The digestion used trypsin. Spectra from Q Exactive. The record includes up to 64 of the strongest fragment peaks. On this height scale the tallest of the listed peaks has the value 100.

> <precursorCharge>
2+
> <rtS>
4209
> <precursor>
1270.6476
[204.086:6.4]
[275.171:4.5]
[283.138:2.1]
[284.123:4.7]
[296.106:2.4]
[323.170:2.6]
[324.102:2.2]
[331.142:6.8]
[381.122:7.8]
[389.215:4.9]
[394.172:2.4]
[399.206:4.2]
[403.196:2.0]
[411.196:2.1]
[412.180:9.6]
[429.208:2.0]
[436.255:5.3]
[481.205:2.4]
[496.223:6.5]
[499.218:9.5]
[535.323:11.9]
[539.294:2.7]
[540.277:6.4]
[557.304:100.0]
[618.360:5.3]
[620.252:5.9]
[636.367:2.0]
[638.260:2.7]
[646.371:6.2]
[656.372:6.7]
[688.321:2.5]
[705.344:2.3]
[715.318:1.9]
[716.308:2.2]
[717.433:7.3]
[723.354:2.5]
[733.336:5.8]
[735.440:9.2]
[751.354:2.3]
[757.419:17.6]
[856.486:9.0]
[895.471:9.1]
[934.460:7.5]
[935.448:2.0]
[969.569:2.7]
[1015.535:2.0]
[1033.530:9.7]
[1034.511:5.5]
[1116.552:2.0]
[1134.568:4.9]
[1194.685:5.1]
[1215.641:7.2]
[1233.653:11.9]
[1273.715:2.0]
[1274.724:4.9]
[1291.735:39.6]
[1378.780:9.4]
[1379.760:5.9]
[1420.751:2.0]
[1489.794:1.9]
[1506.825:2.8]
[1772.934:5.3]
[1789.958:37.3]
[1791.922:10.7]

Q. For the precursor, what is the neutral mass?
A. 2539.281 Da, which is the difference m/z − 1.00728 multiplied by 2.

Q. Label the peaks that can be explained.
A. y3 +GAK (275.171) | y4 +N (389.215) | y6 +PA (557.304) | y7 +V (656.372) | y8 +T (757.419) | y9 +V (856.486) | y10 +L (969.569) | y12 +PQ (1194.685) | y13 +P (1291.735) | y13^2 (646.371) | y14 +S (1378.780) | y15 +Q (1506.825) | y18 +PGE (1789.958) | y18^2 (895.471) | b3 +GLC[Carbamidomethyl] (331.142) | b6 +YGS (638.260) | y6-17 (540.277) | y13-18 (1273.715) | y15-17 (1489.794) | y21-17^2 (1015.535) | b6-18 (620.252) | b7-18 (733.336) | PAN internal (283.138) | PGE internal (284.123) | C[Carbamidomethyl]Y-28 internal (296.106) | PPQ internal (323.170) | C[Carbamidomethyl]Y internal (324.102) | C[Carbamidomethyl]YG internal (381.122) | PANGA internal (411.196) | PGEQ internal (412.180) | PPQL internal (436.255) | PGEQS internal (499.218) | PPQLV internal (535.323) | PPQLVT internal (636.367)

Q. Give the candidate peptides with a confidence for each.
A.
1) GLC[Carbamidomethyl]YGSLPGEQSPPQLVTVPANGAK, almost certain, 99%

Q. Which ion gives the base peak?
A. The peak at m/z 557.304 belongs to y6, i.e. the last 6 residues (PANGAK), charge 1+.

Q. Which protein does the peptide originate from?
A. Alpha-2-macroglobulin domain-containing protein (DPMN_187017, A0A9D4DPQ8), residues 468 to 492.

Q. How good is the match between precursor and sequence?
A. The error is +2.6 ppm, given a calculated m/z of 1270.6443.

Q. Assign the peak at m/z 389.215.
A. The ion observed at m/z 389.215 is y4. It represents the last 4 residues (NGAK), charge 1+.